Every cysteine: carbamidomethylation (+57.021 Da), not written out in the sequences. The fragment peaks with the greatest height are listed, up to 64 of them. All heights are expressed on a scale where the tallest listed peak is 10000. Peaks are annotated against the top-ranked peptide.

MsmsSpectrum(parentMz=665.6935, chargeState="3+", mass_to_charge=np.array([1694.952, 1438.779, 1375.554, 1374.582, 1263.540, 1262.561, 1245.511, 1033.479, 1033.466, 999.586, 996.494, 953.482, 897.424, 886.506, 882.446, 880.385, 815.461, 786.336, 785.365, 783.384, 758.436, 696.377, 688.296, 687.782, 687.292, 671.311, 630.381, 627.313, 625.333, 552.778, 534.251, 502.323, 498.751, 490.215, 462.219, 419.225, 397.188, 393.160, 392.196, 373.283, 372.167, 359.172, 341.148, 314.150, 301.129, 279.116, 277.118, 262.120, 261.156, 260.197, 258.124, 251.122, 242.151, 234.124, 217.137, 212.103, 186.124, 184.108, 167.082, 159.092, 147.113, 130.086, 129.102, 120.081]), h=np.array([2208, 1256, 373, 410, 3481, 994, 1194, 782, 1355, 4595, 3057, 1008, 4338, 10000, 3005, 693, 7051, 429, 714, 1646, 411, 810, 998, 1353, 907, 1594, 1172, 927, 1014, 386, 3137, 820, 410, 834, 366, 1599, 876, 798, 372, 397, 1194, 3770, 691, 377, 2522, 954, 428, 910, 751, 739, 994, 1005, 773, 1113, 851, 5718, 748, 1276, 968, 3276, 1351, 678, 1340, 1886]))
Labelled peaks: 147.113 y1 +K | 260.197 y2 +I | 373.283 y3 +L | 502.323 y4 +E | 630.381 y5 +Q | 758.436 y6 +Q | 815.461 y7 +G | 886.506 y8 +A | 999.586 y9 +L | 1438.779 y13 | 1694.952 y16 +AGK | 301.129 b2 +[Carbamyl]-AW | 372.167 b3 +A | 783.384 b7 | 392.196 b7²⁺ | 897.424 b8 +N | 996.494 b9 +V | 498.751 b9²⁺ | 129.102 y1-H2O | 130.086 y1-NH3 | 880.385 b8-NH3 | 186.124 int(GK) | 242.151 int(LAG) | 258.124 int(WA) | 341.148 int(PEN) | 159.092 Imm-W
Call: [Carbamyl]-AWAGKPENVLAGQQELIK [0.90]
Chemical formula: C89H143N25O27
Calculated mass: 1994.0585 Da
Precursor mass error: +0.1 ppm
Share of listed intensity explained: 52%
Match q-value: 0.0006
Precursor neutral mass: 1994.059 Da

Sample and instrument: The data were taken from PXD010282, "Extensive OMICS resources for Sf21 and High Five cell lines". Species listed for the study: Spodoptera frugiperda and Trichoplusia ni. Protein cleavage by trypsin. Charge deconvolution was applied to those fragments whose charge was readable.